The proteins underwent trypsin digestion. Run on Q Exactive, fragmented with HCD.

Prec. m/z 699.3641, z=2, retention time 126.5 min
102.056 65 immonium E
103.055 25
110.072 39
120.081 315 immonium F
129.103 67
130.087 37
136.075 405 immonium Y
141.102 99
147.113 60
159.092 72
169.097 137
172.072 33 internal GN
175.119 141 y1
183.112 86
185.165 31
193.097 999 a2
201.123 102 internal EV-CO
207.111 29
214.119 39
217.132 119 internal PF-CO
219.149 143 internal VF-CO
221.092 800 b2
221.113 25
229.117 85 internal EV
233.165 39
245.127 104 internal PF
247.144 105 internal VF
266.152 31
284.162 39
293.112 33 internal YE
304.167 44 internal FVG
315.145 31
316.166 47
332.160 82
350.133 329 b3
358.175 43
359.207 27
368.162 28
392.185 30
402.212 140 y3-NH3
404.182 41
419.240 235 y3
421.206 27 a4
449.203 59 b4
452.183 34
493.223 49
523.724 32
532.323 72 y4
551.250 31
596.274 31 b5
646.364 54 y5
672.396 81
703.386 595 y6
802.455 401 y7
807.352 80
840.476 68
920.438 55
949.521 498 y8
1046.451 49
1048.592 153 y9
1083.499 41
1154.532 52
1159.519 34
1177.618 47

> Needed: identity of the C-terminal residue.
Residue: arginine (R).

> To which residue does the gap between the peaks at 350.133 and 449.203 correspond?
Gap: 99.070 | Match: valine (V) | Residue mass: 99.068

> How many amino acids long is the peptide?
A total of 12 residues.

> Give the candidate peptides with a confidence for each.
GYEVFVGNLPFR, 99%

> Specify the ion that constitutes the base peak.
m/z 193.097: a2, the first 2 residues (GY), charge 1+, minus CO.

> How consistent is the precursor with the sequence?
Referenced to the computed m/z of 699.3642, the error is -0.2 ppm.